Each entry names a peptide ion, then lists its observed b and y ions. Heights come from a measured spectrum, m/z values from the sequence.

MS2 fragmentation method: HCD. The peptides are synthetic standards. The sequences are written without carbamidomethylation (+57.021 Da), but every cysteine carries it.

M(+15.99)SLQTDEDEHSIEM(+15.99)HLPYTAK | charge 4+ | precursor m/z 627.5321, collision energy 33
(147.113, 54) <y1+>
(218.150, 10) <y2+>
(235.075, 34) <b2+>
(290.160, 7) <y5++>
(319.198, 7) <y3+>
(348.159, 19) <b3+>
(369.183, 14) <y9+++>
(482.261, 16) <y4+>
(579.314, 100) <y5+>
(653.329, 13) <y11++>
(677.970, 5) <y17+++>
(829.457, 8) <y7+>
(843.893, 9) <y14++>
(908.415, 8) <y15++>
(965.928, 5) <y16++>
(1016.452, 16) <y17++>

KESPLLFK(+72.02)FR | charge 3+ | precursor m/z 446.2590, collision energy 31
(161.597, 1) <y2++>
(175.119, 15) <y1+>
(221.618, 2) <b4++>
(258.145, 7) <b2+>
(261.655, 4) <y3++>
(278.160, 1) <b5++>
(322.187, 27) <y2+>
(335.190, 10) <y4++>
(345.177, 15) <b3+>
(391.732, 1) <y5++>
(408.237, 1) <b7++>
(442.230, 18) <b4+>
(496.800, 1) <y7++>
(522.303, 52) <y3+>
(540.316, 1) <y8++>
(555.314, 49) <b5+>
(581.829, 1) <b9++>
(668.398, 18) <b6+>
(669.372, 100) <y4+>
(782.456, 24) <y5+>
(815.466, 2) <b7+>
(895.540, 1) <y6+>

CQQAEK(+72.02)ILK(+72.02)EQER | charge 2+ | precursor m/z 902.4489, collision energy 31
(175.119, 23) <y1+>
(304.162, 14) <y2+>
(417.155, 1) <b3+>
(432.220, 38) <y3+>
(494.277, 1) <y7++>
(561.263, 56) <y4+>
(594.335, 1) <y8++>
(761.379, 60) <y5+>
(822.434, 1) <y12++>
(874.463, 100) <y6+>
(930.435, 1) <b7+>
(987.547, 61) <y7+>
(1187.663, 46) <y8+>
(1316.706, 50) <y9+>
(1387.743, 49) <y10+>
(1515.801, 31) <y11+>
(1643.860, 1) <y12+>

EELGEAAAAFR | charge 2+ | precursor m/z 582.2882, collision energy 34
(175.119, 23) <y1+>
(259.092, 37) <b2+>
(322.187, 7) <y2+>
(368.193, 1) <y7++>
(372.177, 1) <b3+>
(393.224, 11) <y3+>
(429.198, 1) <b4+>
(464.262, 27) <y4+>
(535.299, 40) <y5+>
(606.336, 67) <y6+>
(735.378, 20) <y7+>
(792.400, 100) <y8+>
(905.484, 57) <y9+>
(1034.526, 1) <y10+>

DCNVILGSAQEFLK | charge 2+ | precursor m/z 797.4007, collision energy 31
(147.113, 100) <y1+>
(260.197, 13) <y2+>
(276.065, 18) <b2+>
(390.108, 65) <b3+>
(407.265, 17) <y3+>
(489.176, 39) <b4+>
(536.308, 6) <y4+>
(602.260, 26) <b5+>
(735.404, 25) <y6+>
(822.436, 15) <y7+>
(879.457, 75) <y8+>
(992.541, 25) <y9+>
(1105.625, 77) <y10+>
(1318.737, 11) <y12+>
(1447.689, 30) <b13+>